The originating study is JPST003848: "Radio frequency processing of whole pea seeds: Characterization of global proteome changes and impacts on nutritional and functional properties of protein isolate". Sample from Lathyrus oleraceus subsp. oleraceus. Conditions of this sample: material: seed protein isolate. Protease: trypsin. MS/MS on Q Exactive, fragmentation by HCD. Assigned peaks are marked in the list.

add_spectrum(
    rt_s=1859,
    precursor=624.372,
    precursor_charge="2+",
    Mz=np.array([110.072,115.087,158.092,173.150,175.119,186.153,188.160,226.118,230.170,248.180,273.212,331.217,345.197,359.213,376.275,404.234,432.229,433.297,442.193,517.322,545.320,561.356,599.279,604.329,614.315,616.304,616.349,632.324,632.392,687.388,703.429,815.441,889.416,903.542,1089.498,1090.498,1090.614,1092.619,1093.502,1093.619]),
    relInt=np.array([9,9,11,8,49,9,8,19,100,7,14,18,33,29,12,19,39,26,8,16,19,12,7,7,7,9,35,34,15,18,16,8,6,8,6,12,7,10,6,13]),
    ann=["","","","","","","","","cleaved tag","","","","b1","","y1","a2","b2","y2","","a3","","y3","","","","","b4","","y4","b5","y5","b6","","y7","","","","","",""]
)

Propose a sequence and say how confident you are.
(tmt)-DSIAAQGK(tmt) [near certain]

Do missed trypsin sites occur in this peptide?
There are none.

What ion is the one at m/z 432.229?
m/z 432.229 is assigned as b2, that is, the first 2 residues (DS), charge 1+.

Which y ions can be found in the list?
y1, y2, y3, y4, y5 and y7.